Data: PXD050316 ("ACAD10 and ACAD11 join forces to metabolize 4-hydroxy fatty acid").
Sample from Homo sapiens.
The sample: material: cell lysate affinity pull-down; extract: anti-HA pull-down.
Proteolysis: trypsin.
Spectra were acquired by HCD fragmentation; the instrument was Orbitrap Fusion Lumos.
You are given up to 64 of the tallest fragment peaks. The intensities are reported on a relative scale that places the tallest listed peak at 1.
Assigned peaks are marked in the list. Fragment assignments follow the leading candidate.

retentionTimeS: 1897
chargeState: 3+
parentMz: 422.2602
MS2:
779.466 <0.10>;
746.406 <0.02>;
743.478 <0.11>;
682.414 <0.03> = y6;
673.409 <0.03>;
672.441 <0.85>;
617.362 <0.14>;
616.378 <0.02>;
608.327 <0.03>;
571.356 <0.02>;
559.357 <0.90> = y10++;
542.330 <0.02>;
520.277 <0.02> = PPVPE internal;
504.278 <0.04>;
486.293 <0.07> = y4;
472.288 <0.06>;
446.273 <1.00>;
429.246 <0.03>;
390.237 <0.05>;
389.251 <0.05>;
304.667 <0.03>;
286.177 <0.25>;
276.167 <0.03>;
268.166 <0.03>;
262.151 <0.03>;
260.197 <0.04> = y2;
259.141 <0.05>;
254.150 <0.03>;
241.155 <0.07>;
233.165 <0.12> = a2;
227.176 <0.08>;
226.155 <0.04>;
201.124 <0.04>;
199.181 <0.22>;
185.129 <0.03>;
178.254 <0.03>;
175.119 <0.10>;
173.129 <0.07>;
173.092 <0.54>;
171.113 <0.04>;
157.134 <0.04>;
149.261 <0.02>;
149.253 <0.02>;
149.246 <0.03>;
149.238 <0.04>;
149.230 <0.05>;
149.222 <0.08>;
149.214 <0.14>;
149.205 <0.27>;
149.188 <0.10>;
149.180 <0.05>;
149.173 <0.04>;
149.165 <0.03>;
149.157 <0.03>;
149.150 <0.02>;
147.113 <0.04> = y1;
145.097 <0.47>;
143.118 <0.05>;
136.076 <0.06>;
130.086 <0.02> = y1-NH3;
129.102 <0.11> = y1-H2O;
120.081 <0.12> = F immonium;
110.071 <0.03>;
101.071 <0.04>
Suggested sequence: FIPKPPVPEIK
Match confidence: high
Modifications: none
Elemental formula: C63H101N13O14
Precursor mass error: -0.3 ppm
Intensity explained: 20%
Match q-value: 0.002
Source protein: U3 small nucleolar ribonucleoprotein protein MPP10 (MPHOSPH10, O00566)
Protein positions: 515-525
Precursor neutral mass: 1263.759 Da